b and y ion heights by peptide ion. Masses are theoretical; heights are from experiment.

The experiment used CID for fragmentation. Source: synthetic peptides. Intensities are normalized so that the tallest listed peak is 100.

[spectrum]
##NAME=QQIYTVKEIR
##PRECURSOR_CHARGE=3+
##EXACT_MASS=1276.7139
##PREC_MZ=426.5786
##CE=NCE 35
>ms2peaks
175.119|1 y1
209.126|1 y3++
257.124|1 b2
273.174|3 y4++
288.203|13 y2
322.708|5 y5++
370.208|1 b3
373.232|46 y6++
417.246|6 y3
454.764|100 y7++
495.766|3 b8++
511.306|66 y8++
545.341|2 y4
575.335|2 y9++
634.320|1 b5
644.409|1 y5
733.388|1 b6
745.457|1 y6
861.483|1 b7

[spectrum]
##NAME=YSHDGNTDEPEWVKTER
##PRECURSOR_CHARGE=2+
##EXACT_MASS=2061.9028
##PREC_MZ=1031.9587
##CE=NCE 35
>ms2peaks
304.162|1 y2
388.162|4 b3
405.209|8 y3
503.188|22 b4
510.189|1 b9++
522.777|1 y8++
533.304|20 y4
560.210|2 b5
587.299|1 y9++
623.236|2 b11++
632.373|15 y5
644.812|1 y10++
674.253|8 b6
695.336|1 y11++
716.276|1 b12++
752.357|2 y12++
765.810|1 b13++
775.301|5 b7
780.868|16 y13++
818.452|27 y6
829.858|2 b14++
838.382|10 y14++
880.382|1 b15++
890.328|52 b8
906.911|59 y15++
944.903|1 b16++
947.495|4 y7
950.427|13 y16++
1019.370|14 b9
1044.547|100 y8
1116.423|1 b10
1173.590|95 y9
1245.465|12 b11
1288.617|22 y10
1389.664|20 y11
1431.545|9 b12
1503.707|7 y12
1530.613|16 b13
1560.729|56 y13
1658.708|10 b14
1675.756|16 y14
1759.756|1 b15
1812.815|1 y15
1888.798|6 b16
1899.847|1 y16

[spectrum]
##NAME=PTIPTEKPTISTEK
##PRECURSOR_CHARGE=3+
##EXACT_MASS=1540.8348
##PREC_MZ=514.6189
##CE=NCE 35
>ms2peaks
147.113|1 y1
189.105|1 y3++
199.108|14 b2
232.621|1 y4++
276.155|2 y2
289.163|2 y5++
312.192|9 b3
339.687|1 y6++
377.203|4 y3
384.219|5 b7++
388.213|19 y7++
409.245|3 b4
432.745|3 b8++
452.261|8 y8++
464.235|9 y4
483.269|7 b9++
510.292|1 b5
539.811|16 b10++
567.306|10 y10++
577.319|4 y5
583.327|3 b11++
615.832|100 y11++
633.851|3 b12++
639.335|12 b6
672.374|57 y12++
678.367|5 y6
698.372|5 b13++
722.898|24 y13++
767.430|7 b7
775.420|33 y7
864.483|1 b8
903.515|2 y8
1032.557|1 y9
1078.614|1 b10
1133.605|1 y10
1230.658|1 y11
1266.694|1 b12

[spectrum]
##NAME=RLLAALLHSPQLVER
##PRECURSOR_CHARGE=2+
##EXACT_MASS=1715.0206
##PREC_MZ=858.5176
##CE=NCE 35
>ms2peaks
270.192|3 b2
304.162|5 y2
376.263|1 b7++
383.277|6 b3
403.230|4 y3
414.732|1 y7++
444.793|7 b8++
454.314|10 b4
483.262|4 y8++
488.309|13 b9++
516.314|7 y4
525.351|15 b5
536.835|5 b10++
539.804|2 y9++
596.346|5 y10++
600.864|53 b11++
631.864|4 y11++
638.435|24 b6
644.373|10 y5
657.406|45 b12++
667.383|1 y12++
706.940|28 b13++
723.925|26 y13++
741.425|45 y6
751.519|46 b7
771.462|37 b14++
780.467|19 y14++
828.457|100 y7
888.578|51 b8
965.516|70 y8
975.610|57 b9
1072.663|5 b10
1078.600|42 y9
1191.684|25 y10
1200.721|9 b11
1262.722|20 y11
1313.805|9 b12
1333.759|15 y12
1412.874|10 b13
1446.843|22 y13
1541.916|64 b14
1559.927|33 y14

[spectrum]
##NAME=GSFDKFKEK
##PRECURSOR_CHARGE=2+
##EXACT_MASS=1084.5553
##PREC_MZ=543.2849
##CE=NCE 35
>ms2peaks
268.129|1 b5++
276.155|40 y2
276.163|40 y4++
292.129|7 b3
340.211|10 y5++
341.663|1 b6++
397.724|13 y6++
404.250|27 y3
407.156|52 b4
470.232|22 b8++
471.258|83 y7++
514.774|41 y8++
551.319|58 y4
679.414|100 y5
682.320|52 b6
794.441|61 y6
810.414|41 b7
939.457|72 b8
941.509|20 y7
1028.541|1 y8

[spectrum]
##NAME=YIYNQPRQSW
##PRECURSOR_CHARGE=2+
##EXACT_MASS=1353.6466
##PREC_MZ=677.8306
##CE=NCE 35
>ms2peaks
205.097|8 y1
277.155|42 b2
292.129|14 y2
337.174|4 y5++
401.204|3 y6++
420.188|14 y3
440.218|15 b3
458.225|3 y7++
468.240|1 b7++
532.270|7 b8++
539.757|99 y8++
554.261|26 b4
575.786|57 b9++
576.289|57 y4
596.299|6 y9++
673.342|49 y5
682.320|2 b5
779.372|5 b6
801.400|62 y6
915.443|51 y7
935.473|12 b7
1063.532|12 b8
1078.506|100 y8
1150.564|17 b9
1191.591|1 y9

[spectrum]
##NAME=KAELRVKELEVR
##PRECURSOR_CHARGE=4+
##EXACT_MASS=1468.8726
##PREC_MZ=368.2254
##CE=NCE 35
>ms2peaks
137.597|1 y2++
175.119|4 y1
200.127|1 b5+++
200.139|1 b2
202.119|1 y3++
233.150|1 b6+++
258.489|3 y6+++
258.661|3 y4++
274.187|17 y2
275.848|1 b7+++
291.512|3 y7+++
318.863|1 b8+++
323.182|1 y5++
329.182|6 b3
343.545|1 y8+++
349.221|3 b6++
356.557|5 b9+++
381.240|98 y9+++
387.229|1 y6++
399.571|2 b10+++
403.230|14 y3
413.269|1 b7++
424.254|6 y10+++
436.764|3 y7++
442.266|6 b4
447.933|100 y11+++
514.814|1 y8++
516.314|6 y4
534.332|1 b9++
571.356|5 y9++
598.367|1 b5
635.878|1 y10++
645.357|2 y5
648.388|1 b11++
697.436|2 b6
773.452|1 y6

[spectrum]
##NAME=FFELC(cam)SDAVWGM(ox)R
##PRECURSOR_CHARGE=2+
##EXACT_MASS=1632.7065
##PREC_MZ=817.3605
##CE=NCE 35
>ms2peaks
295.144|12 b2
322.154|2 y2
379.176|25 y3
424.187|16 b3
469.213|1 y8++
537.271|12 b4
549.229|2 y9++
565.255|100 y4
605.771|2 y10++
664.324|23 y5
670.292|10 y11++
697.301|12 b5
735.361|18 y6
743.826|4 y12++
784.333|7 b6
850.388|14 y7
899.360|11 b7
937.420|41 y8
970.398|14 b8
1069.466|54 b9
1097.450|53 y9
1210.534|29 y10
1255.545|28 b10
1312.567|3 b11
1339.577|10 y11
1459.602|5 b12

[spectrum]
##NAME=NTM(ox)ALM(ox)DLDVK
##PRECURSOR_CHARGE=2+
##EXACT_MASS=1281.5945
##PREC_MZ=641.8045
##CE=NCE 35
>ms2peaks
216.098|9 b2
246.181|29 y2
295.163|3 y5++
361.208|44 y3
363.133|19 b3
425.223|10 y7++
434.170|24 b4
460.742|4 y8++
474.292|22 y4
534.259|55 y9++
547.254|40 b5
584.783|60 y10++
589.319|39 y5
694.290|12 b6
736.355|94 y6
809.317|19 b7
849.439|60 y7
920.476|100 y8
922.401|23 b8
1037.428|63 b9
1067.511|63 y9
1136.496|48 b10

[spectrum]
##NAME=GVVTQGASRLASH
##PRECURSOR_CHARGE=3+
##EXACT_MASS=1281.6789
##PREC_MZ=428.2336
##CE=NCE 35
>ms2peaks
156.077|2 y1
157.097|10 b2
214.119|1 y4++
243.109|1 y2
256.166|5 b3
292.169|1 y5++
314.146|4 y3
335.685|4 y6++
357.213|3 b4
371.204|3 y7++
399.714|11 y8++
428.735|1 b9++
463.744|8 y9++
485.272|5 b5
485.277|5 b10++
514.268|57 y10++
520.796|2 b11++
542.293|1 b6
563.802|100 y11++
564.312|54 b12++
613.330|1 b7
613.336|1 y12++
670.363|1 y6
700.362|1 b8
741.400|1 y7
798.422|1 y8
856.464|1 b9

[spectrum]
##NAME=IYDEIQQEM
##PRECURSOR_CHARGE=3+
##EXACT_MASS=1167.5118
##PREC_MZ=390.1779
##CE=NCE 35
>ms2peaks
150.058|7 y1
277.155|17 b2
279.101|78 y2
392.182|1 b3
407.159|1 y3
535.218|4 y4
634.308|1 b5
648.302|3 y5
762.367|1 b6
890.425|100 b7
892.372|9 y7

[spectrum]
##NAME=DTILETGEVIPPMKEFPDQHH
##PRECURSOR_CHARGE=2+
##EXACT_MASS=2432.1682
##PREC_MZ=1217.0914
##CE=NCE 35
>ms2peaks
421.194|2 y3
443.250|1 b4
536.221|1 y4
572.293|1 b5
633.274|5 y5
633.290|5 y10++
673.340|1 b6
681.817|2 y11++
730.362|3 b7
738.359|1 y12++
780.342|5 y6
787.893|1 y13++
827.424|2 b15++
852.414|1 y14++
859.404|6 b8
880.925|1 y15++
900.958|1 b16++
909.385|2 y7
931.449|2 y16++
949.484|1 b17++
958.473|16 b9
995.970|2 y17++
1006.998|1 b18++
1037.480|4 y8
1052.512|3 y18++
1071.557|8 b10
1109.054|2 y19++
1139.557|31 b20++
1159.578|14 y20++
1168.520|8 y9
1168.610|8 b11
1265.573|4 y10
1265.662|4 b12
1362.626|100 y11
1396.703|1 b13
1475.710|12 y12
1524.798|1 b14
1574.778|4 y13
1653.840|4 b15
1703.821|1 y14
1760.842|2 y15
1800.909|6 b16
1861.890|1 y16
1897.962|1 b17
1990.933|1 y17